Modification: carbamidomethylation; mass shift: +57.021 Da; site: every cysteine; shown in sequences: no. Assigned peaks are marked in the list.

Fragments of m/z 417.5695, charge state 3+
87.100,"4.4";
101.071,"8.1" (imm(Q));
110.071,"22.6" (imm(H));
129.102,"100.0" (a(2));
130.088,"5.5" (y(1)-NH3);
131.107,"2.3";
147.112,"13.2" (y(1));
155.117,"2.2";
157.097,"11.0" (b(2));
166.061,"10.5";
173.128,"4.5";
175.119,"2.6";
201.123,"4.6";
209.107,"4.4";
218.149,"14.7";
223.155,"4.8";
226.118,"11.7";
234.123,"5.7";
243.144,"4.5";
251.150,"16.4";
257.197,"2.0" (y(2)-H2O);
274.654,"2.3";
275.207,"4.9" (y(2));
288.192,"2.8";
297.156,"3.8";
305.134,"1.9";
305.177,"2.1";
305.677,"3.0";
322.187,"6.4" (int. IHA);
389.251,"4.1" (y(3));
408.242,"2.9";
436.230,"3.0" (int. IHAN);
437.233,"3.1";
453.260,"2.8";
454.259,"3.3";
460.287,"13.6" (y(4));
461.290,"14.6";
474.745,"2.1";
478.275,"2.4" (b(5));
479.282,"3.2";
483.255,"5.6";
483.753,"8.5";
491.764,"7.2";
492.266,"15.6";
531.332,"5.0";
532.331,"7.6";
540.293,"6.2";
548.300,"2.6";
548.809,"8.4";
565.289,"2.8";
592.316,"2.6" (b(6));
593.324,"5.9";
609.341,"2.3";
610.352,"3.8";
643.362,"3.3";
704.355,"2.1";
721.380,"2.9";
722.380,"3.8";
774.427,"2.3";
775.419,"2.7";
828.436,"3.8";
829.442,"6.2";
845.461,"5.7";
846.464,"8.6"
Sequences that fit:
1) GVIHANQAANKK - almost certain
Intensity explained: 43%; Bonds covered: 7 of 11; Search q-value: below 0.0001; From protein: Small ribosomal subunit protein bS20 (rpsT, A0A9R0P2Y6); Precursor neutral mass: 1249.687 Da

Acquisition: Sample origin: Amycolatopsis mediterranei S699. The sample: material: cells. The digesting enzyme was trypsin. The instrument used was Q Exactive.